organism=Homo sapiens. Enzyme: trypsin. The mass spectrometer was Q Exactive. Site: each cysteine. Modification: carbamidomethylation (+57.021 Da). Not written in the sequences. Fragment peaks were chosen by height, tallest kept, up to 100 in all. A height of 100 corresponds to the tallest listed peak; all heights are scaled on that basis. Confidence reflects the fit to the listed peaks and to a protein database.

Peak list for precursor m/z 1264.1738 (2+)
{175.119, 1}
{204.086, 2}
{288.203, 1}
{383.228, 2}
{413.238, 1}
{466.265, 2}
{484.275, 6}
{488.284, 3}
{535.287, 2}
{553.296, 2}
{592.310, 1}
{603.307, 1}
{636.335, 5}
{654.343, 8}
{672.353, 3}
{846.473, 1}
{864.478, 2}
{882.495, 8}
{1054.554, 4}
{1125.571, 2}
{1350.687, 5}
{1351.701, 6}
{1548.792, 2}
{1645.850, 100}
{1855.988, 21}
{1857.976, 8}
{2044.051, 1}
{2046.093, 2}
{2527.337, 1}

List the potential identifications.
TPTLASTPIPPTPQAPSPAVDAEIR (confidence 99%)

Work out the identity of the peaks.
175.119 [y1+] | 288.203 [y2+] | 488.284 [y4+] | 603.307 [y5+] | 1054.554 [y10+] | 1125.571 [y11+] | 1350.687 [y13+] | 1548.792 [y15+] | 1645.850 [y16+] | 1855.988 [y18+] | 2044.051 [y20+] | 413.238 [b4+] | 484.275 [b5+] | 672.353 [b7+] | 882.495 [b9+] | 466.265 [b5-H2O+] | 553.296 [b6-H2O+] | 654.343 [b7-H2O+] | 864.478 [b9-H2O+] | 2527.337 [prec+] | 383.228 [internal-PTLA] | 592.310 [internal-PPTPQA] | 1351.701 [y13+ isotope]

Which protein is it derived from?
Nestin (NES, P48681), residues 382 to 406.

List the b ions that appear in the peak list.
b4, b5, b7 and b9.

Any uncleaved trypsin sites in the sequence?
No missed cleavages.